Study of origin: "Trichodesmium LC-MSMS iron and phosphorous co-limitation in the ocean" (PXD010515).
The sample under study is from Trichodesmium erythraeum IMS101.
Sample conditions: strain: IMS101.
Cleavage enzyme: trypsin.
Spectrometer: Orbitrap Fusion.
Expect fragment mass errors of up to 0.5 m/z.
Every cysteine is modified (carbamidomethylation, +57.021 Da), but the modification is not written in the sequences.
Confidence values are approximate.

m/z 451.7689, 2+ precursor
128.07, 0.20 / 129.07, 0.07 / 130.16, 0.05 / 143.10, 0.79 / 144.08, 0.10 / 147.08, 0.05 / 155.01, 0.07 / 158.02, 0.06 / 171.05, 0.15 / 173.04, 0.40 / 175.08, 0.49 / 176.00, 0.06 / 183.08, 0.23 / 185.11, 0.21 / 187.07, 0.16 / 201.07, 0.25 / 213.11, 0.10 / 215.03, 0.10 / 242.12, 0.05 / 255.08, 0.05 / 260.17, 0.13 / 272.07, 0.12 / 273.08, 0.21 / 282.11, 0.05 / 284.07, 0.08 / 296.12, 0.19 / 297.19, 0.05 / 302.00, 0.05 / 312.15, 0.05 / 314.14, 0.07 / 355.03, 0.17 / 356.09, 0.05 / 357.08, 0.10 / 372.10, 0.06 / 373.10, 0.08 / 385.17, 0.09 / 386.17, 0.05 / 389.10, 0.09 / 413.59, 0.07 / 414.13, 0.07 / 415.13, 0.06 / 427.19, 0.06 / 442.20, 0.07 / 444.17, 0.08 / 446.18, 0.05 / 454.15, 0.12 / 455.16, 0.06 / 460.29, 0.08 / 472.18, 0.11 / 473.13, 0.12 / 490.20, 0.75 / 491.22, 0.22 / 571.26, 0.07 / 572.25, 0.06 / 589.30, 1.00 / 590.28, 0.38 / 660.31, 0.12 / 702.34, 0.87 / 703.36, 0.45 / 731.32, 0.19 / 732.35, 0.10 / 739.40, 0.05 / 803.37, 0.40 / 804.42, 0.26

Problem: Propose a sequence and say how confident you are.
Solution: VTLVTVDR - 99%

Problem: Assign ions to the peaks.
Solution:
y(1) +R	175.08
y(3) +VD	389.10
y(4) +T	490.20
y(5) +V	589.30
y(6) +L	702.34
y(7) +T	803.37
b(2) +VT	201.07
b(3) +L	314.14
y(1)-NH3	158.02
y(2)-H2O	272.07
y(2)-NH3	273.08
y(3)-NH3	372.10
y(4)-H2O	472.18
y(5)-H2O	571.26
b(2)-H2O	183.08
b(3)-H2O	296.12
a(2)	173.04
y(4)+i	491.22
y(5)+i	590.28
y(6)+i	703.36
y(7)+i	804.42